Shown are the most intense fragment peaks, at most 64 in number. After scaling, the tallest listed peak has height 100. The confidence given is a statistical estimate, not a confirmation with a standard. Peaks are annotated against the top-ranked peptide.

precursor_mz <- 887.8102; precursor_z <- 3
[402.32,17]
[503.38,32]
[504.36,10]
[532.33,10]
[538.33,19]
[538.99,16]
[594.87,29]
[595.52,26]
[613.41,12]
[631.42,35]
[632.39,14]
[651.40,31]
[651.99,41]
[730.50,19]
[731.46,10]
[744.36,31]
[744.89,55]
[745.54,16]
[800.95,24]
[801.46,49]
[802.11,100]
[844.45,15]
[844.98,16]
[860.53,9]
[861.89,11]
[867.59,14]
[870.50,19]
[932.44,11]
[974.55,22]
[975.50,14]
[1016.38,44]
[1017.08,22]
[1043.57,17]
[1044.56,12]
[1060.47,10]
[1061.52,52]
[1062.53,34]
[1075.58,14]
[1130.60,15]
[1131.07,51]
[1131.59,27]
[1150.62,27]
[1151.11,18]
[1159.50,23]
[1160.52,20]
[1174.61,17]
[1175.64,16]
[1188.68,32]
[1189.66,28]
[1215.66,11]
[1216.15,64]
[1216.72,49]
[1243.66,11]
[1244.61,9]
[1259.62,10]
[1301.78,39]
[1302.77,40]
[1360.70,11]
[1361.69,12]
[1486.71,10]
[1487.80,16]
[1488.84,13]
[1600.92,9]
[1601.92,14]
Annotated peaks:
402.32	y4
503.38	y5
631.42	y6
730.50	y7
974.55	y9
1061.52	y10
1174.61	y11
1360.70	y12
1075.58	b7
1188.68	b8
1301.78	b9
651.40	b9^2
1487.80	b10
744.89	b10^2
1600.92	b11
800.95	b11^2
844.45	b12^2
1016.38	b15^2
1131.07	b17^2
1215.66	b19^2
613.41	y6-H2O
1043.57	y10-H2O
504.36	y5+i
632.39	y6+i
731.46	y7+i
975.50	y9+i
1044.56	y10-H2O+i
1062.53	y10+i
1175.64	y11+i
1189.66	b8+i
1302.77	b9+i
1361.69	y12+i
1488.84	b10+i
Candidate: (tmtpro)-EVLDEQGILWISDEVQTGLGR 99%
Modifications: a TMTpro tag on the N-terminus; Chemical formula: C111[13C]7H190N28[15N]2O39; Theoretical neutral mass: 2660.3982 Da; Mass error: +4.0 ppm; Bonds covered: 11 of 20; Source protein: alanine--glyoxylate transaminase (KY5_6702, A0A291QIU6); Observed mass: 2660.409 Da

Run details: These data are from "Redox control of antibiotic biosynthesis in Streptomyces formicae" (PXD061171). Species sampled: Streptomyces formicae. Sample details: material: whole-cell biomass; medium: SFM agar; time: 5 days growth. Proteolysis: trypsin. The mass spectrometer used was Orbitrap Eclipse, with CID as the fragmentation method. Low-resolution MS/MS; allow 0.5 m/z on fragment masses.